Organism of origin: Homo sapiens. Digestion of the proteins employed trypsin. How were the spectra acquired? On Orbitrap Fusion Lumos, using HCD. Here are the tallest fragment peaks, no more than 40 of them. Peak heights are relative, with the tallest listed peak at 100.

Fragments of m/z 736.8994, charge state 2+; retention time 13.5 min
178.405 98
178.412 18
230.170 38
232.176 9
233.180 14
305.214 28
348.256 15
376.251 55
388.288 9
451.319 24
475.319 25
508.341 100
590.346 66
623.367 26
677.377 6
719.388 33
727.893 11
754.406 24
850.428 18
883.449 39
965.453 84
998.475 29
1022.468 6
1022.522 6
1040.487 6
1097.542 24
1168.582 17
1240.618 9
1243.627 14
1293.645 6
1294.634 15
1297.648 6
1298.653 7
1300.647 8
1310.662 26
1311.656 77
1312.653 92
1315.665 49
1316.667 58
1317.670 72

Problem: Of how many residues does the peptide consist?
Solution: 8 residues in total.

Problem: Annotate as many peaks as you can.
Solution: 508.34: y2, 965.45: b6, 590.35: b3, 376.25: b1, 883.45: y5, 719.39: b4, 998.48: y6, 305.21: whole tag, 623.37: y3, 475.32: b2, 1097.54: y7, 451.32: y1, 754.41: y4, 850.43: b5, 348.26: a1, 727.89: p-H2O(2+), 1022.47: b7

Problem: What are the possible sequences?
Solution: [+304.2071]-AVDEMN[+0.9840]GK[+304.2071]
Probability: 99%

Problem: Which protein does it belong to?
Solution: Polyadenylate-binding protein 1 (PABPC1, P11940), residues 247 to 254 (other genes whose proteins hold it: 1).

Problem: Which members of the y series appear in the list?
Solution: y1, y2, y3, y4, y5, y6 and y7.

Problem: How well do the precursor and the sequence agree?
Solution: Expected m/z 736.8992; deviation +0.3 ppm.

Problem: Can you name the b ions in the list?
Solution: b1, b2, b3, b4, b5, b6 and b7.